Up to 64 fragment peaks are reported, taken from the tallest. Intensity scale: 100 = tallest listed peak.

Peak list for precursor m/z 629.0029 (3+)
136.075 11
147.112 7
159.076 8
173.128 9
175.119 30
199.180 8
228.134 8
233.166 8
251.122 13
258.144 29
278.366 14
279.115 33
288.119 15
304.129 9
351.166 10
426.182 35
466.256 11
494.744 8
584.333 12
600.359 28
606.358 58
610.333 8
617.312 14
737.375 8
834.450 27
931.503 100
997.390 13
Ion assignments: 136.075: imm Y, 147.112: y1, 159.076: b2, 258.144: b3, 466.256: y8 2+, 617.312: int(PPYMK), 834.450: y7, 931.503: y8
Possible peptides:
#1 TGVVYFSSIPPYMKPAK (90%)
Modified residues: none
Molecular formula: C90H137N19O23S
Calculated monoisotopic mass: 1883.9855 Da
Bonds covered: 5 of 16
From protein: Pre-rRNA-processing protein ESF2 (ESF2, P53743)
Residues: 113-129
Species: Saccharomyces cerevisiae

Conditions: Species sampled: Saccharomyces cerevisiae. Protein digestion was performed with trypsin. Spectra were recorded on Q Exactive using HCD fragmentation.